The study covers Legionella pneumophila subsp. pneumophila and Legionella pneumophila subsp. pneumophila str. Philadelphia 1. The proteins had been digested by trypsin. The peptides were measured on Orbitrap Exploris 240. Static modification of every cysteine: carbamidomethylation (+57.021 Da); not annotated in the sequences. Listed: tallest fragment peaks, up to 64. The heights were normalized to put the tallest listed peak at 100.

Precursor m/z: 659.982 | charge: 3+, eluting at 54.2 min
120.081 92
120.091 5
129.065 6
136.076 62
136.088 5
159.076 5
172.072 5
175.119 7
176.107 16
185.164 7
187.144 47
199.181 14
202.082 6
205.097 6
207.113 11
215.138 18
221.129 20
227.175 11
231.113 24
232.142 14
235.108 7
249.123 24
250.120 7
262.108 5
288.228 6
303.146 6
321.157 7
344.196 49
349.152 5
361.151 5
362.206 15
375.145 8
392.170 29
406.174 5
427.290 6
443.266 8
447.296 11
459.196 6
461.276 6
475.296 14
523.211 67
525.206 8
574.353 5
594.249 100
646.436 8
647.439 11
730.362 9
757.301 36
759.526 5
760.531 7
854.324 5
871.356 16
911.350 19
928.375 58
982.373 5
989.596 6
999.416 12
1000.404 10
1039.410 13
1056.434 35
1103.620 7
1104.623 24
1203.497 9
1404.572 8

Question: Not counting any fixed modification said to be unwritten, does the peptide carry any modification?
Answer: No, nothing to report.

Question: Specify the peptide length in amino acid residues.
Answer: 19 residues.

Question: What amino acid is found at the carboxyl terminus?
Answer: R, arginine.

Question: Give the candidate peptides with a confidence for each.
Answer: FTIIVGGSFGAGNYAMCGR
Match confidence: 99%

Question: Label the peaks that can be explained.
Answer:
- 120.081: immonium F
- 129.065: int(GA)
- 136.076: immonium Y
- 172.072: int(GN)
- 175.119: y1
- 187.144: int(TI-CO)
- 199.181: int(II-CO)
- 202.082: int(GGS)
- 205.097: int(FG)
- 207.113: int(SF-CO)
- 215.138: int(TI)
- 221.129: a2
- 227.175: int(II)
- 231.113: b2-H2O
- 232.142: y2
- 235.108: int(SF)
- 249.123: b2
- 262.108: y4++
- 344.196: b3-H2O
- 349.152: int(NYA)
- 362.206: b3
- 375.145: y3-NH3
- 392.170: y3
- 406.174: int(AGNY)
- 427.290: int(TIIV)
- 447.296: a4
- 475.296: b4
- 523.211: y4
- 574.353: b5
- 594.249: y5
- 757.301: y6
- 854.324: y7-NH3
- 871.356: y7
- 911.350: y8-NH3
- 928.375: y8
- 982.373: y9-NH3
- 999.416: y9
- 1039.410: y10-NH3
- 1056.434: y10
- 1203.497: y11
- 1404.572: y14

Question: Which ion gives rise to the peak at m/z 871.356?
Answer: m/z 871.356 is identified as y7, representing the last 7 residues (NYAMCGR), charge 1+.